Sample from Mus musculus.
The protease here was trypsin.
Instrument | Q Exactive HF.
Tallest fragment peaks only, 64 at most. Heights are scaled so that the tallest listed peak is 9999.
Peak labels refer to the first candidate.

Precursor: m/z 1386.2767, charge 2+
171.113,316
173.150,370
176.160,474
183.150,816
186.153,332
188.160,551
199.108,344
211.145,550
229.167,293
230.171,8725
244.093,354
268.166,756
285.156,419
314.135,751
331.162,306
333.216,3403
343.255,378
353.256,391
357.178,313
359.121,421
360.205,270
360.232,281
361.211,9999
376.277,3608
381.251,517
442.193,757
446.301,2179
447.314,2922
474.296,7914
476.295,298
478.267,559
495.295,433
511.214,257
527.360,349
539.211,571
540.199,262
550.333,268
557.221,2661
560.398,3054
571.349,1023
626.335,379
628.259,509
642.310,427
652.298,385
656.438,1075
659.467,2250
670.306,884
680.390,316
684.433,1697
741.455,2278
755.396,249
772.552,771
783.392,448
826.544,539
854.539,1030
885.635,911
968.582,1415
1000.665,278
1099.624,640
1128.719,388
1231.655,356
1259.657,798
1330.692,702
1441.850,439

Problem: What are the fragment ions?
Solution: 171.113 is int. IG | 183.150 is int. LP-28 | 199.108 is int. PT | 211.145 is int. LP | 230.171 is cleaved tag | 244.093 is int. DQ | 268.166 is int. PIG | 285.156 is int. GLN | 314.135 is int. PTD | 333.216 is a1 | 357.178 is int. QDL | 359.121 is int. DQD | 361.211 is b1 | 376.277 is y1 | 381.251 is int. LPIG | 442.193 is int. PTDQ | 446.301 is a2 | 447.314 is y2 | 474.296 is b2 | 495.295 is int. PIGLN | 557.221 is int. PTDQD | 560.398 is y3 | 571.349 is b3 | 626.335 is int. PIGLNM | 656.438 is a4 | 659.467 is y4 | 670.306 is int. PTDQDL | 684.433 is b4 | 741.455 is b5 | 772.552 is y5 | 826.544 is a6 | 854.539 is b6 | 885.635 is y6 | 968.582 is b7 | 1000.665 is y7 | 1099.624 is b8 | 1128.719 is y8 | 1231.655 is a9 | 1259.657 is b9 | 1330.692 is b10 | 1441.850 is y11

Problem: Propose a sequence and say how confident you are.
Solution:
1. (+229.16)-MLPIGLNMC(+57.02)APTDQDLIVLAK(+229.16) (high)

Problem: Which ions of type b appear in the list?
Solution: b1, b2, b3, b4, b5, b6, b7, b8, b9 and b10.